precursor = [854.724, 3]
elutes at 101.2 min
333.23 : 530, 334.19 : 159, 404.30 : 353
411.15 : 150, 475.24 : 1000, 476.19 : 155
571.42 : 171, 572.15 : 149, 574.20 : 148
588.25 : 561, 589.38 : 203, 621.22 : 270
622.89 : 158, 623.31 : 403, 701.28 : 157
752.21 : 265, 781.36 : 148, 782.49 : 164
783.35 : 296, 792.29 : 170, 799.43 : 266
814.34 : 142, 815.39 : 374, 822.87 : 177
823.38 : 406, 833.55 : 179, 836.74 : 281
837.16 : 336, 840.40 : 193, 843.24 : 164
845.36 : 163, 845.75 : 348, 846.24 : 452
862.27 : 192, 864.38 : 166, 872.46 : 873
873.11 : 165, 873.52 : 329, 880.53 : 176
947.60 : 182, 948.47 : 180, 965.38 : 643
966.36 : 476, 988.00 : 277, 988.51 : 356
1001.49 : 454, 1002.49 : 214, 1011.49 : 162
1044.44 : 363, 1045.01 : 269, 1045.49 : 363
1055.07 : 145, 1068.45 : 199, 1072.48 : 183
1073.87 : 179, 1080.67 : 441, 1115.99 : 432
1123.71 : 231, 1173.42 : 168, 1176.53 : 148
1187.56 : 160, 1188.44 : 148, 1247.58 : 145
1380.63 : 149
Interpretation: DC[Carbamidomethyl]TM[Oxidation]VEVNPLAEDAEGNLIAADAK
Posterior probability: 0.99
Molecular formula: C105H172N28O42S2; Calculated monoisotopic mass: 2561.1625 Da; Bonds covered: 14 of 23; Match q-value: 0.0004; Source protein: Succinate--CoA ligase [ADP-forming] subunit beta, mitochondrial (AB1Y20_012621, A0AB34IL53); Neutral mass: 2561.150 Da; Order taken from the database: D1-V5, V7-N8, P9-E12, A23-K24
Assigned peaks:
333.23 y3+
404.30 y4+
475.24 y5+
588.25 y6+
701.28 y7+
815.39 y8+
872.46 y9+
1001.49 y10+
1072.48 y11+
1187.56 y12+
799.43 y16++
623.31 b5+
752.21 b6+
965.38 b8+
781.36 b14++
846.24 b15++
988.00 b18++
1044.44 b19++
1115.99 b21++
1173.42 b22++
837.16 b15-H2O++
476.19 y5+ isotope
589.38 y6+ isotope
966.36 b8+ isotope
1002.49 y10+ isotope
1188.44 y12+ isotope

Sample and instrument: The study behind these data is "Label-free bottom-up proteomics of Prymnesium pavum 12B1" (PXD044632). The sample under study is from Prymnesium parvum. Recorded for this sample: strain: 12B1; material: lyophilized cell pellet; extract: tryptic peptides (urea/SDS lysate). The protease here was trypsin. Instrument: Orbitrap Fusion (fragmentation by CID). Fragments were measured at unit resolution, so match them within 0.5 m/z.